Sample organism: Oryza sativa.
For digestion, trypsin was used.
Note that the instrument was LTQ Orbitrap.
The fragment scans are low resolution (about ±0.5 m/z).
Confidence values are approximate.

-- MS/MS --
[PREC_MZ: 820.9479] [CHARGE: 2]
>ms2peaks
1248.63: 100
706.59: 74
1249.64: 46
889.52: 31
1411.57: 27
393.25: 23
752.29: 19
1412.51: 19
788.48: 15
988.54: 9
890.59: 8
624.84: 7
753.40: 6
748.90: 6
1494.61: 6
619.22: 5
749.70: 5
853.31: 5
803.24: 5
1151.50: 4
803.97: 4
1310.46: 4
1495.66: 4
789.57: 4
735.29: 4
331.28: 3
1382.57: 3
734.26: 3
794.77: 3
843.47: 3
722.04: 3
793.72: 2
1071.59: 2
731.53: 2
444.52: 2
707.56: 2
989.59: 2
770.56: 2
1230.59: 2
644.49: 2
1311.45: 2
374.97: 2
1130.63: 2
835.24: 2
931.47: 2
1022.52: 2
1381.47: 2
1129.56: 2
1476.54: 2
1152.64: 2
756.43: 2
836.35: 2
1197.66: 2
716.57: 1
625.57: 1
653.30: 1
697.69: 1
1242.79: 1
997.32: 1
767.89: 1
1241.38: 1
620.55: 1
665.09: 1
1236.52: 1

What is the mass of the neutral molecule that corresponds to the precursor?
1639.881 Da. Working: subtract the proton mass 1.00728 from the m/z, then multiply by 2.

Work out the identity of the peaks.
{"y3": 331.28, "b3": 393.25, "y12^2": 624.84, "y13^2": 706.59, "y7": 731.53, "b6-H2O": 734.26, "b6-NH3": 735.29, "b6": 752.29, "b6+i": 753.40, "y8": 788.48, "y8+i": 789.57, "b7": 853.31, "y9": 889.52, "y9+i": 890.59, "y10": 988.54, "y10+i": 989.59, "y11": 1151.50, "y11+i": 1152.64, "y12-H2O": 1230.59, "y12": 1248.63, "y12+i": 1249.64, "b12": 1310.46, "b12+i": 1311.45, "y13": 1411.57, "y13+i": 1412.51, "b14": 1494.61, "b14+i": 1495.66}

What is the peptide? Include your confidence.
- TQYPYVTGSSIIALK, very strong

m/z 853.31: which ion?
The signal at m/z 853.31 is annotated b7: the first 7 residues (TQYPYVT), charge 1+.

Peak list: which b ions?
b3, b6, b7, b12 and b14.